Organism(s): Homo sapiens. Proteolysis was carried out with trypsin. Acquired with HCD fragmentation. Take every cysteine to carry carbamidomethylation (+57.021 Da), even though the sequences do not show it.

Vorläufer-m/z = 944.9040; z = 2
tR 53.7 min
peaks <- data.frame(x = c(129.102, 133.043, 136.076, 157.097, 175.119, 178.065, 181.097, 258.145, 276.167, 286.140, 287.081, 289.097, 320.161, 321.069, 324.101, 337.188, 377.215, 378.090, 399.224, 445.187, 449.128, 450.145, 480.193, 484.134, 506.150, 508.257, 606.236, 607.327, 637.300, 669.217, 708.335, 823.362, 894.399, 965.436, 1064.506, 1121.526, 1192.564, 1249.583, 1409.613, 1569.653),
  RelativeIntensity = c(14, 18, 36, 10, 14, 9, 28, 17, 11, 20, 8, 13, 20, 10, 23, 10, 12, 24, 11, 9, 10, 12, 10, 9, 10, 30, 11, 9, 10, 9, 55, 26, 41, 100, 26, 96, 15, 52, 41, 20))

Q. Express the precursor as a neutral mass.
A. 1887.793 Da [(m/z − 1.00728) × 2].

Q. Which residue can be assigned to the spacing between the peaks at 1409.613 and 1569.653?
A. Gap 160.040: cysteine (C) with carbamidomethylation, residue mass 160.031.

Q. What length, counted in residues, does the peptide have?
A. 17 residues in total.

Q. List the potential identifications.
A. [Carbamyl]-IYCCGAGVAADAEMTTR
Confidence in the match: high

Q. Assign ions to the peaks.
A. 129.102: a1+; 133.043: imm C(cam); 136.076: imm Y; 157.097: b1+; 175.119: y1+; 276.167: y2+; 289.097: int. CGA; 320.161: b2+; 321.069: int. CC; 324.101: int. YC; 377.215: y3+; 378.090: int. CCG; 449.128: int. CCGA; 480.193: b3+; 484.134: int. YCC; 508.257: y4+; 637.300: y5+; 708.335: y6+; 823.362: y7+; 894.399: y8+; 965.436: y9+; 1064.506: y10+; 1121.526: y11+; 1192.564: y12+; 1249.583: y13+; 1409.613: y14+; 1569.653: y15+

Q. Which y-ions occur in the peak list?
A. y1, y2, y3, y4, y5, y6, y7, y8, y9, y10, y11, y12, y13, y14 and y15.

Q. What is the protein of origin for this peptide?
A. Proteasome subunit beta type-10 (PSMB10, P40306), residues 80 to 96.